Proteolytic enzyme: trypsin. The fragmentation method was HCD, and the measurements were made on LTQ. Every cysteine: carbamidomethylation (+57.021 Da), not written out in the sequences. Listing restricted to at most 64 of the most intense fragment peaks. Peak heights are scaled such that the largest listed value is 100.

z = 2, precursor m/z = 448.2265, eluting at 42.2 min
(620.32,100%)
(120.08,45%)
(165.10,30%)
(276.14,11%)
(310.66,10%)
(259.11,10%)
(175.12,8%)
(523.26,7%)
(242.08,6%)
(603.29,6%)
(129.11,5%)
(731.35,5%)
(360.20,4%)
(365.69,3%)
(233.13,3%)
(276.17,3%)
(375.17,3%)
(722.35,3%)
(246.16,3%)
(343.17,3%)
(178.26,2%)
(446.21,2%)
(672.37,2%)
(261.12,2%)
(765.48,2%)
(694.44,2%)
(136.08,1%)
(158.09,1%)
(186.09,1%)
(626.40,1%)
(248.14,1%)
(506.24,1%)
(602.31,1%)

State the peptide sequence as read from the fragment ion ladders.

The precursor at m/z 448.2265 with charge 2+ has a neutral mass of 894.438 Da.

y ions read from the C-terminal end; the starting point is water plus a proton (19.018):
y1 175.12: +156.10 = R
y2 246.16: +71.04 = A
y3 360.20: +114.04 = N
y4 523.26: +163.06 = Y
y5 620.32: +97.06 = P
Remaining mass between the last y ion and MH+: 275.13 = perhaps F + Q, or K + M(+15.99) (order unknown)

So far the sequence reads <275.13>PYNAR, with masses in place of the unread parts.

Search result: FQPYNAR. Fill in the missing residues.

FQ weighs 275.127, for the gap of 275.13.
Its calculated mass is 894.435 Da, and the precursor gives 894.438.

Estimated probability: 0.99
Peak assignments:
120.08: F immonium
136.08: Y immonium
158.09: y1-NH3+
175.12: y1+
233.13: int. PY-CO
246.16: y2+
248.14: a2+
259.11: b2-NH3+
261.12: int. PY
276.14: b2+
310.66: y5++
343.17: y3-NH3+
360.20: y3+
375.17: int. PYN
446.21: int. PYNA
506.24: y4-NH3+
523.26: y4+
603.29: y5-NH3+
620.32: y5+
731.35: y6-NH3+